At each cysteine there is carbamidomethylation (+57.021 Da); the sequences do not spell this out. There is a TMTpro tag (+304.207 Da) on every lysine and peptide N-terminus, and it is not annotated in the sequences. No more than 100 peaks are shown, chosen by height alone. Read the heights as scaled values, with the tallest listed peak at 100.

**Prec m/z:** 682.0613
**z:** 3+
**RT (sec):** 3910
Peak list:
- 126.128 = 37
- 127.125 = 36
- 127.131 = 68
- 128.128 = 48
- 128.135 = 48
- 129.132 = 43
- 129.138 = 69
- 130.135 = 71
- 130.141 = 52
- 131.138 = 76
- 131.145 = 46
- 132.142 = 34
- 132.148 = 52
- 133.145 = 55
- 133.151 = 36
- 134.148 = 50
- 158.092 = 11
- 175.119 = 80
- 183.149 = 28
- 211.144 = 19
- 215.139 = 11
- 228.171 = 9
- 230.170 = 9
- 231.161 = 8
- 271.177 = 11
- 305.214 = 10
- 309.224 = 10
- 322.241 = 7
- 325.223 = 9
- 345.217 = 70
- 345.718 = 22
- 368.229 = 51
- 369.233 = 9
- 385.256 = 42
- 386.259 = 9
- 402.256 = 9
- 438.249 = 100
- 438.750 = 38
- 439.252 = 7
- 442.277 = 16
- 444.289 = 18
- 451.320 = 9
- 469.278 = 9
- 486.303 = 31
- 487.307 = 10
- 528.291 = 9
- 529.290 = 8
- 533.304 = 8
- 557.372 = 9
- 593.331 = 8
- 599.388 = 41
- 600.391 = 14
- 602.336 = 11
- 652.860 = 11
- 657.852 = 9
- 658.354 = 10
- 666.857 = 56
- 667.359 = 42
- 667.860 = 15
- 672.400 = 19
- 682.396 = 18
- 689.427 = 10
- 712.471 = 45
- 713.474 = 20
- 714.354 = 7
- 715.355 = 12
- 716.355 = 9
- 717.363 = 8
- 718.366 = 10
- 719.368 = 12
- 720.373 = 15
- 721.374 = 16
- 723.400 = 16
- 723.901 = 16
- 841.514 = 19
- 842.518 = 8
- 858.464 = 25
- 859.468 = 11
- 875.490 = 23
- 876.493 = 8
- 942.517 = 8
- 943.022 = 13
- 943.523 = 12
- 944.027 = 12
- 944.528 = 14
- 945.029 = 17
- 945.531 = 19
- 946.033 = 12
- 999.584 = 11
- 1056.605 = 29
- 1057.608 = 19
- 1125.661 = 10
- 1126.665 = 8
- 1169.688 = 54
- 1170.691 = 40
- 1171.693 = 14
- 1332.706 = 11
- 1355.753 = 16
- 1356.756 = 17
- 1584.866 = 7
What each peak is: [(126.128, "tag reporter"), (127.125, "tag reporter"), (127.131, "tag reporter"), (128.128, "tag reporter"), (128.135, "tag reporter"), (129.132, "tag reporter"), (129.138, "tag reporter"), (130.135, "tag reporter"), (130.141, "tag reporter"), (131.138, "tag reporter"), (131.145, "tag reporter"), (132.142, "tag reporter"), (132.148, "tag reporter"), (133.145, "tag reporter"), (133.151, "tag reporter"), (134.148, "tag reporter"), (158.092, "y1-NH3"), (175.119, "y1"), (183.149, "internal-PL-CO"), (211.144, "internal-PL"), (215.139, "internal-LT"), (231.161, "b1^2"), (271.177, "y2-NH3"), (305.214, "whole tag"), (345.217, "b3^2"), (345.718, "b3^2 M+1"), (368.229, "y3-NH3"), (369.233, "y3-NH3 M+1"), (385.256, "y3"), (386.259, "y3 M+1"), (438.249, "b5^2"), (438.750, "b5^2 M+1"), (439.252, "b5^2 M+2"), (469.278, "y4-NH3"), (486.303, "y4"), (487.307, "y4 M+1"), (557.372, "b2-NH3"), (593.331, "b9-H2O^2"), (599.388, "y5"), (600.391, "y5 M+1"), (602.336, "b9^2"), (657.852, "b10-H2O^2"), (658.354, "b10-H2O^2 M+1"), (666.857, "b10^2"), (667.359, "b10^2 M+1"), (667.860, "b10^2 M+2"), (672.400, "b3-NH3"), (689.427, "b3"), (712.471, "y6"), (713.474, "y6 M+1"), (723.400, "b11^2"), (723.901, "b11^2 M+1"), (841.514, "y7"), (842.518, "y7 M+1"), (858.464, "b5-NH3"), (859.468, "b5-NH3 M+1"), (875.490, "b5"), (876.493, "b5 M+1"), (999.584, "y9"), (1056.605, "y10"), (1057.608, "y10 M+1"), (1169.688, "y11"), (1170.691, "y11 M+1"), (1171.693, "y11 M+2"), (1332.706, "b10"), (1355.753, "y13"), (1356.756, "y13 M+1")]
Proposed peptide: RLDADLGGTEILTPLR [0.99]
Mods: only the fixed ones
Elemental formula: C83[13C]7H155N23[15N]2O28
Source protein: von Willebrand factor A domain-containing protein 5A (Vwa5a, Q75WE7)
Protein positions: 359-374
Protein's organism: Rattus norvegicus
Order not shown by the fragments: L2-D3, A4-D5, G8-T9, P14-L15

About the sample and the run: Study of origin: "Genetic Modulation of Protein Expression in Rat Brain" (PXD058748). Source organism: Rattus norvegicus. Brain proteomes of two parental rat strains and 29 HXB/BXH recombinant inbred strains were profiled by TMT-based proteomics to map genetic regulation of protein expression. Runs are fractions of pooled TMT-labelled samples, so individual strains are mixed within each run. Sample conditions: material: whole brain. The protein sample was treated with trypsin for digestion. The instrument was Orbitrap Fusion, and the fragmentation method was HCD.